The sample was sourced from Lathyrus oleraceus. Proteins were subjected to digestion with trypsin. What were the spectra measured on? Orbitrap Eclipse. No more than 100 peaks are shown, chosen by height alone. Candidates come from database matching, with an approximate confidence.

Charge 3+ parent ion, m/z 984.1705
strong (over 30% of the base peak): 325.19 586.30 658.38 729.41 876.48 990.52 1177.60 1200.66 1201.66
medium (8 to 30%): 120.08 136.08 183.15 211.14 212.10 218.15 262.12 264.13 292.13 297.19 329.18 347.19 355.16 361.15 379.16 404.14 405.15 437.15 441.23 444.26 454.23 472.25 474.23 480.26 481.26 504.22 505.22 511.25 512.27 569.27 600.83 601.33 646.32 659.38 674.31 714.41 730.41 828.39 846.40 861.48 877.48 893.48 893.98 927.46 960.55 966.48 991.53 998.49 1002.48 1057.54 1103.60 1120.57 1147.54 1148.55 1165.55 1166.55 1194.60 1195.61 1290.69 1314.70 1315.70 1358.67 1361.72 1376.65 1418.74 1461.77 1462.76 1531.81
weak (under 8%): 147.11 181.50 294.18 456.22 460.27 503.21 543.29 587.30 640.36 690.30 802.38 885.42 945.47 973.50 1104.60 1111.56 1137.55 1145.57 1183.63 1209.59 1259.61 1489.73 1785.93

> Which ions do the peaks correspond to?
[(120.08, "imm F"), (136.08, "imm Y"), (147.11, "y1"), (183.15, "LP-CO internal"), (211.14, "LP internal"), (212.10, "NP internal"), (218.15, "y2"), (262.12, "FN internal"), (264.13, "a2"), (292.13, "b2"), (325.19, "NPL internal"), (329.18, "y3-H2O"), (347.19, "y3"), (355.16, "PAGE internal"), (361.15, "b3-H2O"), (379.16, "b3"), (441.23, "PTLE internal"), (454.23, "PAGEV internal"), (460.27, "y4"), (472.25, "IFNP internal"), (474.23, "b4-H2O"), (511.25, "PAGEVG internal"), (512.27, "PTLEA internal"), (543.29, "PLNFA internal"), (586.30, "PGGIFN internal"), (587.30, "PGGIFN internal isotope"), (600.83, "y11^2+"), (601.33, "y11^2+ isotope"), (640.36, "y6-H2O"), (658.38, "y6"), (659.38, "y6 isotope"), (729.41, "y7"), (730.41, "y7 isotope"), (828.39, "b8-H2O"), (846.40, "b8"), (876.48, "y8"), (877.48, "y8 isotope"), (893.48, "y17^2+"), (893.98, "y17^2+ isotope"), (927.46, "b9-H2O"), (945.47, "b9"), (973.50, "y9-NH3"), (990.52, "y9"), (991.53, "y9 isotope"), (1002.48, "b10"), (1103.60, "y10"), (1104.60, "y10 isotope"), (1137.55, "a11"), (1147.54, "b11-H2O"), (1148.55, "b11-H2O isotope"), (1165.55, "b11"), (1166.55, "b11 isotope"), (1183.63, "y11-NH3"), (1200.66, "y11"), (1201.66, "y11 isotope"), (1314.70, "y12"), (1315.70, "y12 isotope"), (1376.65, "b14"), (1461.77, "y13"), (1462.76, "y13 isotope"), (1489.73, "b15")]

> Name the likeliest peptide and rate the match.
QYSLPAGEVGYPGGIFNPLNFAPTLEAK - 99%